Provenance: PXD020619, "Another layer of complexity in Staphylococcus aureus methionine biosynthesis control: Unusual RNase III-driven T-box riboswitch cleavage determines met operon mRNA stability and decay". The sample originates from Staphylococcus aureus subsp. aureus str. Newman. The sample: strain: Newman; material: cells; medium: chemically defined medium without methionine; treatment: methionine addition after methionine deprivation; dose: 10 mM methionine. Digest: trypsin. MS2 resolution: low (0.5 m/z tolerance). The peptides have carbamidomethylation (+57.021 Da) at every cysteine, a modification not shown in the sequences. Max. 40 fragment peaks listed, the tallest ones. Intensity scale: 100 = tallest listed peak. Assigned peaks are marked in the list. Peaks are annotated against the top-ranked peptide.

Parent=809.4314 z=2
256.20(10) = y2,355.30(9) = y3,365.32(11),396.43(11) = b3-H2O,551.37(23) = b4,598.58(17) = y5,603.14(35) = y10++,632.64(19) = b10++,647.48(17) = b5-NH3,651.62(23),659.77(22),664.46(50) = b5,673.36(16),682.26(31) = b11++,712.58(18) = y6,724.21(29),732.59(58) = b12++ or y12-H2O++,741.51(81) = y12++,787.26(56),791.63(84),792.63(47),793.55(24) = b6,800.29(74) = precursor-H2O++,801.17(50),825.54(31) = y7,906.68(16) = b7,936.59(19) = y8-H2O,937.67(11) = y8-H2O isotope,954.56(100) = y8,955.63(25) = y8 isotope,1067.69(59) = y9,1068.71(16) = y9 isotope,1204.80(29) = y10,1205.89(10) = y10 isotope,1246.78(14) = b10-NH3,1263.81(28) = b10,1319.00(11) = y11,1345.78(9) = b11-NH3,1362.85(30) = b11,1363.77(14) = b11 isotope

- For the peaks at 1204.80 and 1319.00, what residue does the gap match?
  The residue matching the gap of 114.20 is asparagine (N), residue mass 114.04.

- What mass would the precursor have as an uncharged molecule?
  1616.848 Da, i.e. (m/z − 1.00728) × 2.

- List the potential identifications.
  * K(+8.01)YNHIELNNEVTK(+8.01) (confidence 99%)

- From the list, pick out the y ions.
  y2, y3, y5, y6, y7, y8, y9, y10, y11 and y12.

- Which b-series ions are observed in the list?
  b4, b5, b6, b7, b10 and b11.

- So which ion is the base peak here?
  The ion at m/z 954.56 is y8, corresponding to the last 8 residues (ELNNEVTK), charge 1+.

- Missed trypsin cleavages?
  Zero missed sites.